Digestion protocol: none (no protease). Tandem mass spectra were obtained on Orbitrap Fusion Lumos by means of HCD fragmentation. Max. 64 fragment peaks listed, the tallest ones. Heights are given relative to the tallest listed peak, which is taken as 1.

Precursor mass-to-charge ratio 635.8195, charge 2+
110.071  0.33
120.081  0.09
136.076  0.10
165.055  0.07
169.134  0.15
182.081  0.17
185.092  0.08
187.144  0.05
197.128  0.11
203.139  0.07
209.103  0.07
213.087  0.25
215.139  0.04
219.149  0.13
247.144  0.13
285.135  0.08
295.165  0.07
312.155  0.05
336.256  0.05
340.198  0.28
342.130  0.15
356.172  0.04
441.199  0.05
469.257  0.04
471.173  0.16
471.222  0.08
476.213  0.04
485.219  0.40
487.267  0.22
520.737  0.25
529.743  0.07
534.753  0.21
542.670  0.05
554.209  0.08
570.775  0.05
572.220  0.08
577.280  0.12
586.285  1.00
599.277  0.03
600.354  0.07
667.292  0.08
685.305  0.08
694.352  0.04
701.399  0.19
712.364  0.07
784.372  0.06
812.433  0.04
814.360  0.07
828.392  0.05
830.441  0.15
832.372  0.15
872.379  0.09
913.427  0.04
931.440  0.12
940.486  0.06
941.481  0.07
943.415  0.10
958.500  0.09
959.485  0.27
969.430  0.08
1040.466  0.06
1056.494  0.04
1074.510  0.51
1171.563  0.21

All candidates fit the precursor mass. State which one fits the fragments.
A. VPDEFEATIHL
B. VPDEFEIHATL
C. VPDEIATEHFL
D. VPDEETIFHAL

VPDEETIFHAL, candidate D. Count of matched b and y ions: 8 for A, 8 for B, 8 for C and 16 for D.

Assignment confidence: secure, 99%
Fragment annotation: immonium H = 110.07, immonium F = 120.08, a2 = 169.13, internal PD-CO = 185.09, internal TI-CO = 187.14, b2 = 197.13, y2 = 203.14, internal HA = 209.10, internal PD = 213.09, internal TI = 215.14, internal FH = 285.14, b3 = 312.16, y3 = 340.20, internal PDE = 342.13, internal FHA = 356.17, b4 = 441.20, y4-H2O = 469.26, internal PDEE = 471.17, y4 = 487.27, b9++ = 534.75, internal PDEET = 572.22, y10-H2O++ = 577.28, y10++ = 586.29, y5 = 600.35, internal PDEETI = 685.31, y6 = 701.40, b7 = 784.37, y7-H2O = 812.43, y7 = 830.44, b8-H2O = 913.43, b8 = 931.44, y8-H2O = 941.48, y8 = 959.49, y9-H2O = 1056.49, y9 = 1074.51, y10 = 1171.56